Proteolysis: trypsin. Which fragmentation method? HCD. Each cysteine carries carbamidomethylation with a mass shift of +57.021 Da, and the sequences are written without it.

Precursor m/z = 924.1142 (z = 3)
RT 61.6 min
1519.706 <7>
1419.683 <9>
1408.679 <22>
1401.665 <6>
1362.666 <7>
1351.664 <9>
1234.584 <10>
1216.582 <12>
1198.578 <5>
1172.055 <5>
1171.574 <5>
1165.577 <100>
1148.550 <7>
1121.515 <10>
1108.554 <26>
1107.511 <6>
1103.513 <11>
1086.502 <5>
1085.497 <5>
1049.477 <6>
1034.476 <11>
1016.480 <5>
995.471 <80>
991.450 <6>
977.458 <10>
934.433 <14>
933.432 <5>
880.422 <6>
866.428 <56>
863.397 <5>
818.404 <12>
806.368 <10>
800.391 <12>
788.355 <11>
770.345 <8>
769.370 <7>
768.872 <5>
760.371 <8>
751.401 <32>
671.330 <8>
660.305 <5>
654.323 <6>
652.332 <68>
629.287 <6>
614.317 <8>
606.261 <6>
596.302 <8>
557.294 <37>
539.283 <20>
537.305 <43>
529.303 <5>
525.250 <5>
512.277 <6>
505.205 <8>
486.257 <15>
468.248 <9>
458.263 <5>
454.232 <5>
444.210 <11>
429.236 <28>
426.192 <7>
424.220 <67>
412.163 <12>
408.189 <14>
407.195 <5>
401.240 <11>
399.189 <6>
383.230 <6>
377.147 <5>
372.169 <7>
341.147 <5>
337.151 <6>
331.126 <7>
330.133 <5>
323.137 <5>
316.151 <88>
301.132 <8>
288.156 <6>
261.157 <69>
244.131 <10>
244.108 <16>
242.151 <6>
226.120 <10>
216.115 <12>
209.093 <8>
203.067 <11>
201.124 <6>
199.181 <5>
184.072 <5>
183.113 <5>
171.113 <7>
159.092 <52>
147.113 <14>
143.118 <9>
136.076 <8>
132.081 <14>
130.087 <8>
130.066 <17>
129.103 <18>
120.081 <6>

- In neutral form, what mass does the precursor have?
  2769.321 Da, from (m/z − 1.00728) × 3.

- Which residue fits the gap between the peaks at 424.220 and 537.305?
  It works out to 113.085, which fits leucine or isoleucine (L/I) (residue mass 113.084).

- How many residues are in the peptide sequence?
  Peptide length = 26 residues.

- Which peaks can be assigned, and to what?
  147.113 y1 | 261.157 y2 | 424.220 y3 | 537.305 y4 | 652.332 y5 | 751.401 y6 | 866.428 y7 | 995.471 y8 | 1108.554 y9 | 1165.577 y10 | 1351.664 y11 | 1408.679 y12 | 768.872 y13^2+ | 203.067 b2 | 316.151 b3 | 429.236 b4 | 486.257 b5 | 557.294 b6 | 614.317 b7 | 818.404 b9 | 933.432 b10 | 1034.476 b11 | 1121.515 b12 | 1362.666 b14 | 1419.683 b15 | 129.103 y1-H2O | 130.087 y1-NH3 | 244.131 y2-NH3 | 407.195 y3-NH3 | 977.458 y8-H2O | 1148.550 y10-NH3 | 1519.706 y13-NH3 | 468.248 b5-H2O | 539.283 b6-H2O | 596.302 b7-H2O | 800.391 b9-H2O | 1016.480 b11-H2O | 1103.513 b12-H2O | 1216.582 b13-H2O | 1401.665 b15-H2O | 288.156 a3 | 401.240 a4 | 458.263 a5 | 529.303 a6 | 143.118 int(LG-CO) | 171.113 int(LG) | 183.113 int(SI-H2O) | 201.124 int(SI) | 216.115 int(GW-CO) | 242.151 int(IQ) | 244.108 int(GW) | 301.132 int(GWG) | 330.133 int(DVD) | 372.169 int(QGW) | 377.147 int(GGFD) | 120.081 imm. F | 136.076 imm. Y | 159.092 imm. W | 769.370 y13^2+ isotope

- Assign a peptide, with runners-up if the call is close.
  SDLLGAGGFDTSIQGWGLEDVDLYNK
Conf.: 0.99

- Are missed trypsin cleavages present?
  Zero missed sites.

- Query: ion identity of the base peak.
  The ion observed at m/z 1165.577 is y10. It represents the last 10 residues (GLEDVDLYNK), charge 1+.

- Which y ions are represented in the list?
  y1, y2, y3, y4, y5, y6, y7, y8, y9, y10, y11, y12 and y13.